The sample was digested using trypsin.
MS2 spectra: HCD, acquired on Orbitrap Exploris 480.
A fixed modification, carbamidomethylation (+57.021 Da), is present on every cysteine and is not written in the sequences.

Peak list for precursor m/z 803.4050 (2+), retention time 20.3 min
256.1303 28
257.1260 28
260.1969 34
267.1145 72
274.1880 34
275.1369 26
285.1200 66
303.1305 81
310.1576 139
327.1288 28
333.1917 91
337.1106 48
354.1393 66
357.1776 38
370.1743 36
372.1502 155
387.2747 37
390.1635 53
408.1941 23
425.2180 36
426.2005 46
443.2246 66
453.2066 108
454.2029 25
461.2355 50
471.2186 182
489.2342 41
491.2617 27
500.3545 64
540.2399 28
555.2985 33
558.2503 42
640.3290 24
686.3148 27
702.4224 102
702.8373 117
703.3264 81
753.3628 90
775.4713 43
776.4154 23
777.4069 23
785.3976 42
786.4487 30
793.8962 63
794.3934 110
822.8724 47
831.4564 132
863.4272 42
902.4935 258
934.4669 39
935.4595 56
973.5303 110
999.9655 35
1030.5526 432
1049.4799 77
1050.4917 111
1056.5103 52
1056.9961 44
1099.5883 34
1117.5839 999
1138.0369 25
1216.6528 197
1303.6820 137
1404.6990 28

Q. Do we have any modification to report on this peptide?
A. No, none.

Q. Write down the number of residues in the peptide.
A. 17 amino acid residues.

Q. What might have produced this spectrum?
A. SGGTSVSGAAESDLLVR [99%]

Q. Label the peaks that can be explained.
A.
274.1880,y2+
387.2747,y3+
500.3545,y4+
702.4224,y6+
831.4564,y7+
902.4935,y8+
973.5303,y9+
1030.5526,y10+
1117.5839,y11+
1216.6528,y12+
1303.6820,y13+
303.1305,b4+
390.1635,b5+
489.2342,b6+
1099.5883,y11-H2O+
285.1200,b4-H2O+
372.1502,b5-H2O+
471.2186,b6-H2O+
558.2503,b7-H2O+
686.3148,b9-H2O+
275.1369,a4+
461.2355,a6+
794.3934,prec-H2O++

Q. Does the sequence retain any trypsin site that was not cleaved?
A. No site was missed.

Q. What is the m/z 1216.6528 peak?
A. mz=1216.6528; ion=y12+; description=the last 12 residues (VSGAAESDLLVR), charge 1+

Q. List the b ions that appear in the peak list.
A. b4, b5 and b6.